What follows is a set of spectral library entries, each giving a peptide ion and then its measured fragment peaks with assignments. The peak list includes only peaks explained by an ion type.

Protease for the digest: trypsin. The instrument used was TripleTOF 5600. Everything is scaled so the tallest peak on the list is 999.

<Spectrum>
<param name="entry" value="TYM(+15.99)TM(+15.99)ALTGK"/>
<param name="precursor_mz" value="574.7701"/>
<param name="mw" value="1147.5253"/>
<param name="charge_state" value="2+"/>
<mass_to_charge>237.125 884.428 820.434 265.123 305.186 737.399 489.296 673.392 204.133 1047.474</mass_to_charge>
<height>999 833 583 416 416 416 333 250 168 168</height>
<ann>"a_2" "y_8" "y_8-64" "b_2" "y_3" "y_7" "y_5" "y_7-64" "y_2" "y_9"</ann>
</Spectrum>
Confidence: 99%

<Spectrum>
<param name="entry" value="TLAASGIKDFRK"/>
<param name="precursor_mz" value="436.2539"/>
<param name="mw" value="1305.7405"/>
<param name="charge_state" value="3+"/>
<mass_to_charge>1092.612 450.281 565.312 693.402 863.528 950.552 215.142 433.253 603.348 304.178 806.500 1021.592</mass_to_charge>
<height>999 471 263 226 188 160 123 113 113 75 75 75</height>
<ann>"y_10" "y_3" "y_4" "y_5" "y_7" "y_8" "b_2" "y_3-17" "y_11^2" "internal FR" "y_6" "y_9"</ann>
</Spectrum>
Confidence: 99%